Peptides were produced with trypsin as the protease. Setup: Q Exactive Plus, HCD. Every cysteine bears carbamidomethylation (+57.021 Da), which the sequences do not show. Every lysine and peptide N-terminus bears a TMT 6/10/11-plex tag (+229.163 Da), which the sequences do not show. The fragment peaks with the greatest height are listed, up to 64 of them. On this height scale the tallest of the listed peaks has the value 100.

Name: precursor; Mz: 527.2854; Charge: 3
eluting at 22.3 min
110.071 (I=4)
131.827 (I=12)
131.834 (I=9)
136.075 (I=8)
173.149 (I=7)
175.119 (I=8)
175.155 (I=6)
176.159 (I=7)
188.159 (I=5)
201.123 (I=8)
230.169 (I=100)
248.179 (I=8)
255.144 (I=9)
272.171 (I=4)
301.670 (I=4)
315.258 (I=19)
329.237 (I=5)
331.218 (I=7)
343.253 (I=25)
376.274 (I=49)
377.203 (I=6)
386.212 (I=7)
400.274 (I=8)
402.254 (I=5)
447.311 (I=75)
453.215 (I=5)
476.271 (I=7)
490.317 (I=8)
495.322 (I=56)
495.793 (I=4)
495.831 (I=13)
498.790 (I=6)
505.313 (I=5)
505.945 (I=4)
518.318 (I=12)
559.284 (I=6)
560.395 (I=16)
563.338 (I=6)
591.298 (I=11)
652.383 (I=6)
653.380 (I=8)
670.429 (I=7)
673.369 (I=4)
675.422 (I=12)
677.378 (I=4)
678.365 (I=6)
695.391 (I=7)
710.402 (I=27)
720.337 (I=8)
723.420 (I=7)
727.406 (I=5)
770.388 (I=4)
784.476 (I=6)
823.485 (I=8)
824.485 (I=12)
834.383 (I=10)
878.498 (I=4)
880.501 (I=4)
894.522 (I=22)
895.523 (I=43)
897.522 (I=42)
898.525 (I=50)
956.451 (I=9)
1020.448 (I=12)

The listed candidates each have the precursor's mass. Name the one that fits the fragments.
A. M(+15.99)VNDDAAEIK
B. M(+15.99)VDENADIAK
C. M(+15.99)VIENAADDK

B
The counts of b and y ions that match are 3 for A, 10 for B and 4 for C.

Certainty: 99%
Peak identities: tag ion at 230.17, y1 at 376.27, b1 at 377.20, y2 at 447.31, b2 at 476.27, y3 at 560.40, b3 at 591.30, y4 at 675.42, b4 at 720.34, b5-CH4SO at 770.39, b5 at 834.38, b7-CH4SO at 956.45, b7 at 1020.45